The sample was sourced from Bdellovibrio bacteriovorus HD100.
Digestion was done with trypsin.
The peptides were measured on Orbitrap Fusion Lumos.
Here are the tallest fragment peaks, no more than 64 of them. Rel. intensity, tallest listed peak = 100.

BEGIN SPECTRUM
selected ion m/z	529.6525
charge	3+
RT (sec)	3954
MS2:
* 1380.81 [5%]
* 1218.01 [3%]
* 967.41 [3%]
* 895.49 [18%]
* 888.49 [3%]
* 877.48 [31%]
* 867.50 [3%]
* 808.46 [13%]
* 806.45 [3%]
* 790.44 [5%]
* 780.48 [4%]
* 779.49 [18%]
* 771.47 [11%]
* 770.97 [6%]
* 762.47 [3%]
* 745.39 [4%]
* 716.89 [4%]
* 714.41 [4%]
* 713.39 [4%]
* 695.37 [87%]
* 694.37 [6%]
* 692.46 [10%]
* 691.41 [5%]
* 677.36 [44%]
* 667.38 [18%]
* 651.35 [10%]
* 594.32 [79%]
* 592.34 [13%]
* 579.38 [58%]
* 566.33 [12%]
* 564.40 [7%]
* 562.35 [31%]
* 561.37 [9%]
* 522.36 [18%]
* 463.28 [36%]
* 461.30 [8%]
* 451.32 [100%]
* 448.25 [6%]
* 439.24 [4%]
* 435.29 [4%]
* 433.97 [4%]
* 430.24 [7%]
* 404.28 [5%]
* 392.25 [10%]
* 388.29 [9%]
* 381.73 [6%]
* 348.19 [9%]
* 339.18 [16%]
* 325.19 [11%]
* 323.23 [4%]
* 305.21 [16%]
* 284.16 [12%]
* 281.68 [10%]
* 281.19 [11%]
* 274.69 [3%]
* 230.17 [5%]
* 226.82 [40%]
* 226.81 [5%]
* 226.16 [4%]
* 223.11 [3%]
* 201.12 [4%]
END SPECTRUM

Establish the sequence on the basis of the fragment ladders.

The precursor, m/z 529.6525 with charge state 3+, has neutral mass 1585.936 Da.

y ladder, read from the C-terminal end, beginning with water plus a proton (19.018):
y1 451.32: +432.30 = K(+304.21)
y2 579.38: +128.06 = Q
y3 692.46: +113.08 = L/I
y4 779.49: +87.03 = S
Last y ion to whole peptide (MH+): 807.45 = an unresolved gap

b ions, from the N-terminus, starting at a proton (1.007):
b1 392.25: +391.24 = S with the terminal +304.21
b2 463.28: +71.03 = A
b3 594.32: +131.04 = M
b4 695.37: +101.05 = T
b5 808.46: +113.09 = L/I
b6 895.49: +87.03 = S
From the last b ion to the whole peptide (MH+ - H2O): 673.44 = an unresolved gap

(+304.21)-SAMTISLQK(+304.21) matches; calculated mass 1585.936 Da. The steps do not tell L from I, so the letters chosen there are not shown by the ladders.

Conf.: 99%
Peak identities:
451.32 y1
226.16 y1^2+
579.38 y2
692.46 y3
779.49 y4
392.25 b1
463.28 b2
594.32 b3
695.37 b4
808.46 b5
895.49 b6
561.37 y2-18
562.35 y2-17
281.68 y2-17^2+
762.47 y4-17
677.36 b4-18
790.44 b5-18
877.48 b6-18
435.29 a2
566.33 a3
667.38 a4
867.50 a6
201.12 IS internal
305.21 cleaved tag